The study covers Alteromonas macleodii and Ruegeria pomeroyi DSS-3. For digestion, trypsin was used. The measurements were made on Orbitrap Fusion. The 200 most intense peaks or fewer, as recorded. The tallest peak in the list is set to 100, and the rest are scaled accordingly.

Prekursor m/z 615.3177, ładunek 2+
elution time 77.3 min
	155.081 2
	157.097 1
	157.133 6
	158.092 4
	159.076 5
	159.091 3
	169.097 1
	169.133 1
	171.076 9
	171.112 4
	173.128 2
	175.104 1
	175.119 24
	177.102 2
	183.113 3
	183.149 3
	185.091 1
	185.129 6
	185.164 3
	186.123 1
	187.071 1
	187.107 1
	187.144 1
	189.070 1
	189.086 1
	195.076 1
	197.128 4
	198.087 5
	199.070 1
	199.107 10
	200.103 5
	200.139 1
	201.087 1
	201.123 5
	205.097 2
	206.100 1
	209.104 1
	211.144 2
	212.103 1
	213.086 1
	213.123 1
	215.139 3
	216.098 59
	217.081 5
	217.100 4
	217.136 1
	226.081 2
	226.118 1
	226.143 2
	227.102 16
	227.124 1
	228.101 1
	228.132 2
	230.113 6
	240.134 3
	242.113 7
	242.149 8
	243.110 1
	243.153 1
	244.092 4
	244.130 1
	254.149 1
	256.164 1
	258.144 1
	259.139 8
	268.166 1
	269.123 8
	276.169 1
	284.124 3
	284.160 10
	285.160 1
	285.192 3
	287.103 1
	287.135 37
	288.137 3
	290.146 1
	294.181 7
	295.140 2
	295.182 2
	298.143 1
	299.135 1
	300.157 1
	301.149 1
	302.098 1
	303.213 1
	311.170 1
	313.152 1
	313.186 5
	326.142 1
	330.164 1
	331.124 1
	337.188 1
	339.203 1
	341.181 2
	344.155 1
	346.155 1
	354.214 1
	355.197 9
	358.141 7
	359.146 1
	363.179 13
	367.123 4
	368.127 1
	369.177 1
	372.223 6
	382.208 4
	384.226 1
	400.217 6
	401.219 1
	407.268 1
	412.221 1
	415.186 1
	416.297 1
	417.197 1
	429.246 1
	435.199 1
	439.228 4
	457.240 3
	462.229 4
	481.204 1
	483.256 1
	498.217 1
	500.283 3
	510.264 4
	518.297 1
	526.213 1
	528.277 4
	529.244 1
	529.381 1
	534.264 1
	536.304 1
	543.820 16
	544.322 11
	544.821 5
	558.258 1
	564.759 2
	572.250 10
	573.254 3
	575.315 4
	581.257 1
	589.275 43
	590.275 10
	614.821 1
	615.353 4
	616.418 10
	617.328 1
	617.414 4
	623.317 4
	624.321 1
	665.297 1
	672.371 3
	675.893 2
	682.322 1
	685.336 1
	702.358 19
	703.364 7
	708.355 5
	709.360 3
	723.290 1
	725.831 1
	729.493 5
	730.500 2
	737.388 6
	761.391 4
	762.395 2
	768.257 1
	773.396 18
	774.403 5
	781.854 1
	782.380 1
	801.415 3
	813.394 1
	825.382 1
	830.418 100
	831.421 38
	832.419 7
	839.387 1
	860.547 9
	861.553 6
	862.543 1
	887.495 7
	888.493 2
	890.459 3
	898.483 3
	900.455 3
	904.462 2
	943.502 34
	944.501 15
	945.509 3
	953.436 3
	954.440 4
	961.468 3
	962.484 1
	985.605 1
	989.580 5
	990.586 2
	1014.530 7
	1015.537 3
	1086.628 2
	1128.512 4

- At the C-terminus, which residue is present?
  The residue is arginine (R).

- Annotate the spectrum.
  y1 +R	175.119
y3 +GM	363.179
y5 +PE	589.275
y6 +L	702.358
y7 +A	773.396
y8 +G	830.418
y9 +L	943.502
y10 +A	1014.530
b3 +SGA	216.098
b4 +A	287.135
b5 +L	400.217
b6 +G	457.240
b7 +A	528.277
y1-NH3	158.092
y3-NH3	346.155
y5-NH3	572.250
y6-NH3	685.336
y8-NH3	813.394
b3-H2O	198.087
b4-H2O	269.123
b5-H2O	382.208
b6-H2O	439.228
b7-H2O	510.264
a4	259.139
a5	372.223
a6	429.246
a7	500.283
internal-AL-CO	157.133
internal-EG-CO	159.076
internal-LG	171.112
internal-LP-CO	183.149
internal-AL	185.129
internal-EG	187.071
internal-GM	189.070
internal-PE-CO	199.107
internal-GAA	200.103
internal-LP	211.144
internal-PE	227.102
internal-ALG	242.149
internal-AAL	256.164
internal-PEG	284.124
internal-GAAL	313.186
internal-GALP	339.203
b3 iso1	217.100
internal-ALG iso1	243.153
b4 iso1	288.137
b5 iso1	401.219
y5-NH3 iso1	573.254
y5 iso1	590.275
y6 iso1	703.364
y7 iso1	774.403
y8 iso1	831.421
y8 iso2	832.419
y9 iso1	944.501
y9 iso2	945.509
y10 iso1	1015.537

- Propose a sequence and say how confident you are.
  SGAALGALPEGMR
ID confidence: confident, 99%
Could also be: none close

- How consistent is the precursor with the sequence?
  The m/z should be 615.3190 in theory, so the error is -2.1 ppm.

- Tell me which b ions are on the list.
  b3, b4, b5, b6 and b7.

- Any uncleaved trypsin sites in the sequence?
  No, none.